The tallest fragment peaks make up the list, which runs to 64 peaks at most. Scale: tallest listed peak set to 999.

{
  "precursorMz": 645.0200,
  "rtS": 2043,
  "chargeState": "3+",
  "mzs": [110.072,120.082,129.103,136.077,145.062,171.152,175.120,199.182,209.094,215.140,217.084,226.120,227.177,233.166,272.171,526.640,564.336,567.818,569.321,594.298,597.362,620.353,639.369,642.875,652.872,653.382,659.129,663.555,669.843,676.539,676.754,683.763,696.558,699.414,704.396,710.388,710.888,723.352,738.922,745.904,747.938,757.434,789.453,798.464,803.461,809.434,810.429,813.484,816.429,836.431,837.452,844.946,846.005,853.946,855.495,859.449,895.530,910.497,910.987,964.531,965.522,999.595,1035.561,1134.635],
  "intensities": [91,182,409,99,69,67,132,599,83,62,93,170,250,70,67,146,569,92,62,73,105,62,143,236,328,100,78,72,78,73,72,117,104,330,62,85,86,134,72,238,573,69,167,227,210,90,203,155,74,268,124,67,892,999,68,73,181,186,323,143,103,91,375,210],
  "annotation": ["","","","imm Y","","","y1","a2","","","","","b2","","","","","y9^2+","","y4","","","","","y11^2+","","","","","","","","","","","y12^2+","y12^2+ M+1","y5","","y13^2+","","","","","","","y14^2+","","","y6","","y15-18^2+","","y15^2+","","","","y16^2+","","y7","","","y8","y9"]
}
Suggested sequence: ILSEADGLVAKIEQQYR
Probability: 99%
Monoisotopic mass: 1932.0316 Da | Share of listed intensity explained: 39% | Cleavages seen: 13 of 16 | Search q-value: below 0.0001 | Protein match: DNA-directed RNA polymerase subunit beta' (rpoC, A0A8S0WLQ8) | Residues: 639-655 | Observed mass: 1932.038 Da | Stretches of unproven order: G7-L8, Q14-Y16

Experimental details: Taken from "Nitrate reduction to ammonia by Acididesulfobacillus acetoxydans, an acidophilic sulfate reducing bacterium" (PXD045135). Source species: Acididesulfobacillus acetoxydans. Recorded for this sample: strain: DSM 29876; material: cells; medium: anoxic basal medium with glycerol and yeast extract; time: mid-exponential phase; treatment: sulfate as electron acceptor (20 mM sulfate). Proteolysis: trypsin. Measured on Orbitrap Exploris 480 (HCD).